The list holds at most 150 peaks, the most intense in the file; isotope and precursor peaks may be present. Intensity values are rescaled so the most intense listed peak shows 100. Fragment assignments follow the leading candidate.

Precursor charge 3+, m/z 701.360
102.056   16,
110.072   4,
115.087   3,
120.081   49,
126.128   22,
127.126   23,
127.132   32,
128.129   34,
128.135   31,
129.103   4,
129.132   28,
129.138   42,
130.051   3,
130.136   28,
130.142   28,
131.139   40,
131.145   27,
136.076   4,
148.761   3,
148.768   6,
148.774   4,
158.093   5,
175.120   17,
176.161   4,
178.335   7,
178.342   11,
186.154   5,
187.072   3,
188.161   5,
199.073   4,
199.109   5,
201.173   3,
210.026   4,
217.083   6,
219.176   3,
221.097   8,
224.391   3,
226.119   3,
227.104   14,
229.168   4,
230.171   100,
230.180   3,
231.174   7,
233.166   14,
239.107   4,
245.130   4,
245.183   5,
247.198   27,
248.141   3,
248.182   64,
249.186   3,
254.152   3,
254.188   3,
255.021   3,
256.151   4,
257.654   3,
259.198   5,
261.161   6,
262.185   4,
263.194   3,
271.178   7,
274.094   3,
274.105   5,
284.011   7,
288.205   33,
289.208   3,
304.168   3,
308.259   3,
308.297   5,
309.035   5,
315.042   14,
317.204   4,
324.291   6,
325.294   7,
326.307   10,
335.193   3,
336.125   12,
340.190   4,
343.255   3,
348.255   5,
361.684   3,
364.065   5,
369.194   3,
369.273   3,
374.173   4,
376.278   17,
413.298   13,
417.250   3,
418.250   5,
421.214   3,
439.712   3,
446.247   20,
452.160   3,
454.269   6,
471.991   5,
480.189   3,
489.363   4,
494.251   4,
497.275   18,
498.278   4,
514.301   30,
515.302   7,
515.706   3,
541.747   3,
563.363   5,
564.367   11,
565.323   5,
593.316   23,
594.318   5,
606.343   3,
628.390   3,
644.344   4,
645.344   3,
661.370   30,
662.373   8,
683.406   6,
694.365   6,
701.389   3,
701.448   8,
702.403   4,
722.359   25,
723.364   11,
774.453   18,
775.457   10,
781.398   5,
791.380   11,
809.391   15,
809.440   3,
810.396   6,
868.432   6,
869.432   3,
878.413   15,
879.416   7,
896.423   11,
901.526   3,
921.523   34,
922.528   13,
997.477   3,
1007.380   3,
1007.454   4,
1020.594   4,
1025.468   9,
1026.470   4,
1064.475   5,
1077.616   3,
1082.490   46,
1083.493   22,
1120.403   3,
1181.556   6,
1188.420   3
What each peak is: y1 +R = 175.12 | y2 +L = 288.21 | y3 +E = 417.25 | y4 +P = 514.30 | y4^2+ = 257.65 | y5 +F = 661.37 | y6 +L = 774.45 | y7 +F = 921.52 | y8 +V = 1020.59 | y9 +G = 1077.62 | b1 +(tmt)-S = 317.20 | b2 +E = 446.25 | b3 +F = 593.32 | b4 +E = 722.36 | b5 +S = 809.39 | b6 +S = 896.42 | b7 +E = 1025.47 | b8 +G = 1082.49 | b9 +V = 1181.56 | y1-17 = 158.09 | y2-17 = 271.18 | y4-17 = 497.28 | y5-17 = 644.34 | b5-18 = 791.38 | b6-18 = 878.41 | b7-18 = 1007.45 | b8-18 = 1064.48 | a2 = 418.25 | a3 = 565.32 | a4 = 694.37 | a5 = 781.40 | a6 = 868.43 | a7 = 997.48 | int. EG = 187.07 | int. ES-18 = 199.07 | int. PE-28 = 199.11 | int. ES = 217.08 | int. PE = 227.10 | int. FL-28 = 233.17 | int. FP = 245.13 | int. FL = 261.16 | int. SEG = 274.11 | int. GVF = 304.17 | int. PEL = 340.19 | int. FPE = 374.17 | Imm-E = 102.06 | Imm-F = 120.08 | tag ion = 230.17 | reporter = 126.13 | reporter = 127.13 | reporter = 127.13 | reporter = 128.13 | reporter = 128.14 | reporter = 129.13 | reporter = 129.14 | reporter = 130.14 | reporter = 130.14 | reporter = 131.14 | reporter = 131.15 | tag ion isotope = 231.17 | y2 isotope = 289.21 | y4-17 isotope = 498.28 | y4 isotope = 515.30 | b3 isotope = 594.32 | y5-17 isotope = 645.34 | y5 isotope = 662.37 | b4 isotope = 723.36 | y6 isotope = 775.46 | b5 isotope = 810.40 | a6 isotope = 869.43 | b6-18 isotope = 879.42 | y7 isotope = 922.53 | b7 isotope = 1026.47 | b8 isotope = 1083.49
Best candidate: (tmt)-SEFESSEGVFLFPELR (confident)
Modified residues: a TMT 6/10/11-plex tag on the N-terminus
Formula: C94[13C]4H145N20[15N]O30
Calculated monoisotopic mass: 2101.0571 Da
Explained intensity: 72%
Bonds covered: 15 of 15
From protein: Calsyntenin-1 (CLSTN1, O94985)
Neutral mass: 2101.058 Da
Termini: one end was not made by the enzyme

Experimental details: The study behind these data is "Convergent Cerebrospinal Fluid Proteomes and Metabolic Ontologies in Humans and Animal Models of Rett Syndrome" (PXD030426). The study covers Homo sapiens and Rattus norvegicus. Proteolytic enzyme: trypsin. These are HCD spectra acquired on Orbitrap Fusion Lumos.